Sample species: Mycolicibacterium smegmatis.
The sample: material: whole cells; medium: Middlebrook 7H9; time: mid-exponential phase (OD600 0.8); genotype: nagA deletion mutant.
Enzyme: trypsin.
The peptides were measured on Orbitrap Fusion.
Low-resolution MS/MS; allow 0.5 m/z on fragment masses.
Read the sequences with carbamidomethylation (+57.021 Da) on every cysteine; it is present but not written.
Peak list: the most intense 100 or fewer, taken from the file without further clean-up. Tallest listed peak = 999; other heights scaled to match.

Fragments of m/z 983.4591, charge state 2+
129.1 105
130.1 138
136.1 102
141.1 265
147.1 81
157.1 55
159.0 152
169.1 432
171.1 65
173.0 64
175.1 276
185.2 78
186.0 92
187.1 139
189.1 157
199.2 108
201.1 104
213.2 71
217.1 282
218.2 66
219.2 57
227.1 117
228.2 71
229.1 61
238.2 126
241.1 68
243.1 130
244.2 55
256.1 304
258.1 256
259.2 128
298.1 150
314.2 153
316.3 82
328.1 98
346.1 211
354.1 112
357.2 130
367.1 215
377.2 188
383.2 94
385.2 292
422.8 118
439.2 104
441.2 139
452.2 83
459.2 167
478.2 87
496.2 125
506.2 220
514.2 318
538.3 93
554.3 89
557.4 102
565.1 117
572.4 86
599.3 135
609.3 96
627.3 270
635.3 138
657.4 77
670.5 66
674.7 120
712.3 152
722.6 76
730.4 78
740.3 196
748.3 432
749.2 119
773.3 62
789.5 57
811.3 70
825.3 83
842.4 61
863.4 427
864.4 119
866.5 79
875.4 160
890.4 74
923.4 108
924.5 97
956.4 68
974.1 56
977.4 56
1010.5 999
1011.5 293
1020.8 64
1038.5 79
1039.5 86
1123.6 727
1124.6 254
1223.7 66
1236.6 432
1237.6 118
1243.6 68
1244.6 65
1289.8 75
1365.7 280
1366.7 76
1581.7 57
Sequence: SEPASEELLFDIEEAMR, probability 98%
Modifications: none; Mass error: -0.0 ppm; Intensity explained: 47%; From protein: Metal-sulfur cluster biosynthetic enzyme (MSMEI_3048, I7G1B3); Protein's organism: Mycolicibacterium smegmatis
Ions assigned:
  1010.5 y8
  1123.6 y9
  748.3 y6
  1236.6 y10
  863.4 y7
  1011.5 y8+i
  385.2 b4
  217.1 b2
  1365.7 y11
  175.1 y1
  1124.6 y9+i
  506.2 y4
  367.1 b4-18
  377.2 y3
  875.4 y15(2+)
  189.1 a2
  314.2 b3
  712.3 b7-18
  635.3 y5
  357.2 a4
  864.4 y7+i
  749.2 y6+i
  1237.6 y10+i
  199.2 b2-18
  825.3 b8-18
  866.5 y15-18(2+)
  1366.7 y11+i
  956.4 b9
  1581.7 y13
  157.1 y1-18